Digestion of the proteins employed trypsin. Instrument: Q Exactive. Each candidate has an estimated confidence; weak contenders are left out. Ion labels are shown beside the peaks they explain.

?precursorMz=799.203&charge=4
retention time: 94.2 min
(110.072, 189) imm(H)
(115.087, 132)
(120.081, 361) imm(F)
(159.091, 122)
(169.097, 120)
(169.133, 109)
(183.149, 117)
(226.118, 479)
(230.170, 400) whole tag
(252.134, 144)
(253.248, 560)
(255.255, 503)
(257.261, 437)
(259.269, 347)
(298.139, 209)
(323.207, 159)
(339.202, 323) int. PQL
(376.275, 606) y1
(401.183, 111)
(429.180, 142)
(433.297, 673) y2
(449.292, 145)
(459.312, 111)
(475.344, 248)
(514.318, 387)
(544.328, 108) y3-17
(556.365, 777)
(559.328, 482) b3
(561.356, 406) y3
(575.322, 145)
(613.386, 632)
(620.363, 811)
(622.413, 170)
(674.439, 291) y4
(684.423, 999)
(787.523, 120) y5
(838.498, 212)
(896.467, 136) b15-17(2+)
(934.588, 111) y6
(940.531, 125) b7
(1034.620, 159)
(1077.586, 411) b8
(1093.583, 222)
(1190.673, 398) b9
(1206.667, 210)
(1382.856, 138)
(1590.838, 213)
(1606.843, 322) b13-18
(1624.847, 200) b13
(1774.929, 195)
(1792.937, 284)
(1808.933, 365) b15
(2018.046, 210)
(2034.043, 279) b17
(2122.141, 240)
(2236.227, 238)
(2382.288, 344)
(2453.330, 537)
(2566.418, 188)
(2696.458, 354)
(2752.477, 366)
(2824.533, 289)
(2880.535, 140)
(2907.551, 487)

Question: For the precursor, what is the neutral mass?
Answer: 3192.783 Da, which is the difference m/z − 1.00728 multiplied by 4.

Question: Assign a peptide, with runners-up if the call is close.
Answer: [TMT6plex]-TIDPNGLHLPSYSPSPQLIFIIQGK[TMT6plex]
Posterior probability: 99%